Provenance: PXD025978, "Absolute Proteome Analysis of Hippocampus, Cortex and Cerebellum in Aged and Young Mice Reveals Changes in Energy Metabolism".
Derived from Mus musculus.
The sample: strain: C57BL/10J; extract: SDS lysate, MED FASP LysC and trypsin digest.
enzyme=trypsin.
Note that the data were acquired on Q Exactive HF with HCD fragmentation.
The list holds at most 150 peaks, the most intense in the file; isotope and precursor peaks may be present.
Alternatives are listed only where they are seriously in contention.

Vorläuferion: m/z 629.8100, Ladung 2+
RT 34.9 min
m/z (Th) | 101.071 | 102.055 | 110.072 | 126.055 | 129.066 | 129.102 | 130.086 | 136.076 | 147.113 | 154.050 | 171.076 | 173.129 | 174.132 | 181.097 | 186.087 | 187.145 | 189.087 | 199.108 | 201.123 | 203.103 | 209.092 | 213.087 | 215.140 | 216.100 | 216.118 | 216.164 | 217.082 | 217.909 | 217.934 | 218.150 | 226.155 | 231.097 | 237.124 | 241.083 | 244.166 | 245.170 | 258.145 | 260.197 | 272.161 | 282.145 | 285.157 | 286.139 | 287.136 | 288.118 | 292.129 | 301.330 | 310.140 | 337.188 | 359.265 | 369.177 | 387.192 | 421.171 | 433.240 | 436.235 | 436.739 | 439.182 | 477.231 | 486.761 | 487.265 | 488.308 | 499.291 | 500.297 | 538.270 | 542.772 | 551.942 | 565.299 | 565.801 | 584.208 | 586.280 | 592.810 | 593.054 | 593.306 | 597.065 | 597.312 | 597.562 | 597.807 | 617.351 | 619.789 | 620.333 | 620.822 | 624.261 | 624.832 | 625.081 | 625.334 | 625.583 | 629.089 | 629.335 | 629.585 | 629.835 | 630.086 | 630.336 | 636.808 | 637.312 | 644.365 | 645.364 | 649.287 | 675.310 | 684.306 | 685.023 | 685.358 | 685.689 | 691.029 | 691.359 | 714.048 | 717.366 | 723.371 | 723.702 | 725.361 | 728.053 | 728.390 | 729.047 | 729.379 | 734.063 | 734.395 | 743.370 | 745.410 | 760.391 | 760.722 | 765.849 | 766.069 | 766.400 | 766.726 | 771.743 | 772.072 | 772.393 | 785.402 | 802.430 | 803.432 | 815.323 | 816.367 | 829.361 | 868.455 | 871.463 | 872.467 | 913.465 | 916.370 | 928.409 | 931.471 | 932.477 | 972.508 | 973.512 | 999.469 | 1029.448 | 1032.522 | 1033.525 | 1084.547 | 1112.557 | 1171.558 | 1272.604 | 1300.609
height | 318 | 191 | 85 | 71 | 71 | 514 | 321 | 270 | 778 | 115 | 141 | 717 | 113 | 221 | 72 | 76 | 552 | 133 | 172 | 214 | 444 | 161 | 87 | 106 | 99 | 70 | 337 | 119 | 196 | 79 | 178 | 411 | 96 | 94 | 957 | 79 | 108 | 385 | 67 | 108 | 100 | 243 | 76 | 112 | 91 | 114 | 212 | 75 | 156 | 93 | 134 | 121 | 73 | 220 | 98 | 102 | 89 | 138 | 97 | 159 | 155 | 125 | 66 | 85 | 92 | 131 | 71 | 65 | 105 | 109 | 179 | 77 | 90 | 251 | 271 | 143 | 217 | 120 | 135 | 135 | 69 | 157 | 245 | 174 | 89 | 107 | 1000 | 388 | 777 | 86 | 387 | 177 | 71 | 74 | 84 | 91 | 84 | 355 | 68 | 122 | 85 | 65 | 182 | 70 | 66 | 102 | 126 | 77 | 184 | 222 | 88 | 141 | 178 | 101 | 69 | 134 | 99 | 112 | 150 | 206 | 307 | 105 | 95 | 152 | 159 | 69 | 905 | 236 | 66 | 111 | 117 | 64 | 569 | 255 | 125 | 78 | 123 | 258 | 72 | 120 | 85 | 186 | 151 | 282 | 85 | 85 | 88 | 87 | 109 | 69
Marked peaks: 101.071: Imm-Q | 102.055: a1+ | 129.102: y1-H2O+ | 130.086: y1-NH3+ | 147.113: y1+ | 199.108: a2+ | 209.092: b2-H2O+ | 260.197: y2+ | 288.118: internal-TEG | 310.140: b3-H2O+ | 359.265: y3+ | 439.182: b4-H2O+ | 488.308: y4+ | 617.351: y5+ | 624.261: b6-H2O+ | 745.410: y6+ | 785.402: y7-NH3+ | 802.430: y7+ | 803.432: y7+ iso1 | 913.465: y8-H2O+ | 931.471: y8+ | 932.477: y8+ iso1 | 1032.522: y9+ | 1033.525: y9+ iso1 | 1112.557: y10-NH3+
Candidate peptides: {"EPTEGQEEVLK": "99%"}
Modified residues: none | Error: -2.7 ppm | Bonds covered: 9 of 10 | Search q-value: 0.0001 | Species: Mus musculus | Observed mass: 1257.605 Da
Looks chimeric with: SEQGTLTSSESHSEAIPK (3+), giving 217.082: b2+ | 244.166: y2+ | 644.365: y6+ | 868.455: y8+ | 1171.558: y11+ | 1272.604: y12+